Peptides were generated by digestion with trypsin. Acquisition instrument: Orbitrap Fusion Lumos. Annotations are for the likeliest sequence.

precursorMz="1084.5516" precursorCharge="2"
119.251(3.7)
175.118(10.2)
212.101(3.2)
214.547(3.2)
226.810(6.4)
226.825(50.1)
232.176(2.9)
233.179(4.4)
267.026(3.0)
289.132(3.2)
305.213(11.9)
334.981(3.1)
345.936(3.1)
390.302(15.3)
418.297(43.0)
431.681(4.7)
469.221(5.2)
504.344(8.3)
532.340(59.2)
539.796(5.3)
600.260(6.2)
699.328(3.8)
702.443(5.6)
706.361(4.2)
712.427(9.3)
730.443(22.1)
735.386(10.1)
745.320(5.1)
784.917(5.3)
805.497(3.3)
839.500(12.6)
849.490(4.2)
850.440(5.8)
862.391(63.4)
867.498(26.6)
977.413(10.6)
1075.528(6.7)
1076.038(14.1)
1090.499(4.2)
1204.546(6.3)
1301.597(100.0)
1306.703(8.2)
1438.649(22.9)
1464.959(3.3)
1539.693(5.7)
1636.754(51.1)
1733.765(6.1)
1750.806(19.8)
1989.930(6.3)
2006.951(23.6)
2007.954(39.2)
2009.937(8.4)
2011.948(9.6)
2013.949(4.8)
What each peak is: 175.12 y1 +R, 469.22 y3 +YM, 600.26 y4 +M, 699.33 y5 +V, 862.39 y6 +Y, 977.41 y7 +D, 1090.50 y8 +I, 1204.55 y9 +N, 1301.60 y10 +P, 1438.65 y11 +H, 1539.69 y12 +T, 1636.75 y13 +P, 1750.81 y14 +N, 418.30 b1 +[TMTpro]-L, 532.34 b2 +N, 730.44 b4 +PT, 867.50 b5 +H, 539.80 b7^2 +PN, 1306.70 b9 +ID, 735.39 b10^2 +Y, 784.92 b11^2 +V, 850.44 b12^2 +M, 289.13 y2-17, 1733.77 y14-17, 712.43 b4-18, 849.49 b5-18, 390.30 a1, 504.34 a2, 702.44 a4, 839.50 a5, 1076.04 p-17^2, 212.10 internal NP, 305.21 tag ion
Call: [TMTpro]-LNPTHPNIDYVMYMR
Confidence in the match: 99%
PTMs: a TMTpro tag on the N-terminus; Error: +0.3 ppm; Share of listed intensity explained: 75%; Backbone bonds with an ion: 13 of 14; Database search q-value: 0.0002; Residues the ladder does not order: Y13-M14